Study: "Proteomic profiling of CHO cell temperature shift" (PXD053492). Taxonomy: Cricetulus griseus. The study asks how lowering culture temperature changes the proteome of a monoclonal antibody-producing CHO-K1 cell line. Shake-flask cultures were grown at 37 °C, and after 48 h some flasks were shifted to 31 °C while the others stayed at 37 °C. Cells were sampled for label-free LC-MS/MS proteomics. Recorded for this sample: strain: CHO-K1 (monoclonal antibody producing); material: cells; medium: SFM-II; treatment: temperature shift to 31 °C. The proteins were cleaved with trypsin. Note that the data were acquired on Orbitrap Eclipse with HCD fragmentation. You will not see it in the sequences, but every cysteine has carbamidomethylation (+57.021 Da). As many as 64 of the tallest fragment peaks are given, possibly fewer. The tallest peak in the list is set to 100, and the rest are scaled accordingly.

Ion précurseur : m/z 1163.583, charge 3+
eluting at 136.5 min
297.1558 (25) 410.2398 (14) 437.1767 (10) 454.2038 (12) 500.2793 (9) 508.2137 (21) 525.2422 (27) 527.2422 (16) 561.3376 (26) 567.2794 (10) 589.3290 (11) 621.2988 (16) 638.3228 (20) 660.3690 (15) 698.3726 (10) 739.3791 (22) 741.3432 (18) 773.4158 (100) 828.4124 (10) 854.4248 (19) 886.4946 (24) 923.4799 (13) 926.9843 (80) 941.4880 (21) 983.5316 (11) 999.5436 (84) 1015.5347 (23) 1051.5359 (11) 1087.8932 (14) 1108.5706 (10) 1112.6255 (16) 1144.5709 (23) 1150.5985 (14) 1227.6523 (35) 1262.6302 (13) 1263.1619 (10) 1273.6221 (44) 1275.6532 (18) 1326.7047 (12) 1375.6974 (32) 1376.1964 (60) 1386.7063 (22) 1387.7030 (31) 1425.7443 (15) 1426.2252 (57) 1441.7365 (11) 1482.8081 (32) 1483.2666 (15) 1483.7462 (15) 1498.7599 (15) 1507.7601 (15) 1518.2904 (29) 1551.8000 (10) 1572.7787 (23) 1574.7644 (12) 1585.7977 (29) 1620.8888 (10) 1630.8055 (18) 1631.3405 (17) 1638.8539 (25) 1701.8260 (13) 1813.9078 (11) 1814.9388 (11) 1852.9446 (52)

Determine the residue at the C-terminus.
Arginine, R.

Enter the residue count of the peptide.
30 residues.

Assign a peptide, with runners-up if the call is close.
NNPQAITPEPFHQTVLQ(deam)WLEEELPDLSVSR
P(correct): 90%
Also possible: NNPQAITPEPFHQ(deam)TVLQWLEEELPDLSVSR, 10%
The fragments leave the site open.

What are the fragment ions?
297.1558 (internal-PQA), 410.2398 (internal-PQAI), 437.1767 (b4-NH3), 454.2038 (b4), 508.2137 (b5-NH3), 525.2422 (b5), 561.3376 (y5), 621.2988 (b6-NH3), 638.3228 (b6), 739.3791 (b7), 773.4158 (y7), 886.4946 (y8), 1015.5347 (y9), 1108.5706 (b19 2+), 1144.5709 (y10), 1262.6302 (y21 2+), 1273.6221 (y11), 1375.6974 (y23 2+), 1376.1964 (y23 2+ 13C), 1386.7063 (y12), 1387.7030 (y12 13C), 1426.2252 (y24 2+), 1518.2904 (y26 2+), 1572.7787 (y13), 1630.8055 (y28 2+), 1701.8260 (y14), 1814.9388 (y15)